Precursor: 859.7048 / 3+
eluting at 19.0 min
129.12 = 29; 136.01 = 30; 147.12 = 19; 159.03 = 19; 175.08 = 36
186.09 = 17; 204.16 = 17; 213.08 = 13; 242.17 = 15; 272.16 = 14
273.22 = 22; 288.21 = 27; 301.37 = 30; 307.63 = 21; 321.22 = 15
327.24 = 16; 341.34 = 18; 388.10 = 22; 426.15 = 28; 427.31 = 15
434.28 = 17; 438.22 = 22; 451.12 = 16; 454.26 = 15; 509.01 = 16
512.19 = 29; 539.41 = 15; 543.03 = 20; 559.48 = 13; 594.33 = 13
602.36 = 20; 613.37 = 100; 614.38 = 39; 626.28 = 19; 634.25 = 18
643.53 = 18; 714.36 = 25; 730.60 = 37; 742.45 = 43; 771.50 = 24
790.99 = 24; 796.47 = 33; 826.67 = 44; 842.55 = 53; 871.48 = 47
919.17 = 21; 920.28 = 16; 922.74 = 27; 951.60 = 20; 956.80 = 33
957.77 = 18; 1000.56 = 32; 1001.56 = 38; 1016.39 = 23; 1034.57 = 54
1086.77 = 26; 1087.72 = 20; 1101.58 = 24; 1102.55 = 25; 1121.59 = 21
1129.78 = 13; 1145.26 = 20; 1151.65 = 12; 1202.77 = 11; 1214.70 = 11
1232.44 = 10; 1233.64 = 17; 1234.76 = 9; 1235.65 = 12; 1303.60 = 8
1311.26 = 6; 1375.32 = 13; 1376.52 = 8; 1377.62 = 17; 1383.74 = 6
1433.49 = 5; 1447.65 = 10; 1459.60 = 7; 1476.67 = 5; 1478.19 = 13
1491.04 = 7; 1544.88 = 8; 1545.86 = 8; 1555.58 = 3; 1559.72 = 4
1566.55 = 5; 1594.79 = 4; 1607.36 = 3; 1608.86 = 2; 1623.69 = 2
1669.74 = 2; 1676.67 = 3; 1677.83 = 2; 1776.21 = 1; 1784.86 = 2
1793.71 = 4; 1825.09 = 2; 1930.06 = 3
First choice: YHHVNSYDEDDTTEEEPVEIR
Estimated probability: 0.99
Not ruled out: none
Molecular formula: C109H157N29O44
Calculated monoisotopic mass: 2576.0939 Da
Error: -0.5 ppm
Explained intensity: 28%
Backbone bonds with an ion: 10 of 20
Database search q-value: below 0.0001
Source protein: Microtubule-associated serine/threonine-protein kinase 1 (Mast1, Q9R1L5)
Location: 684-704
Protein's organism: Mus musculus
Residues whose order the peaks leave open: Y1-H3, V4-Y7, E9-T12, P17-E19
Fragment assignments: imm Y (136.01) | y(1) (175.08) | a(2) (273.22) | y(2) (288.21) | b(3) (438.22) | b(8)++ (509.01) | y(5) (613.37) | y(5) iso1 (614.38) | b(5)-NH3 (634.25) | y(6) (742.45) | y(7) (871.48) | y(8) (1000.56) | b(8) (1016.39) | y(9) (1101.58) | b(12)-NH3 (1459.60) | b(12) (1476.67) | b(13)-H2O (1559.72) | y(14) (1676.67) | y(14) iso1 (1677.83)

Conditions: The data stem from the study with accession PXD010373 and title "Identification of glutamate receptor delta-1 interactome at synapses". Sample origin: Mus musculus. Experimental condition: strain: Swiss; material: brain synaptic membrane fraction; time: postnatal day 15; extract: immunoprecipitation, on-bead tryptic digest. Cleaved with trypsin. Measured on Orbitrap Fusion Lumos (HCD). Fragments were measured at unit resolution, so match them within 0.5 m/z.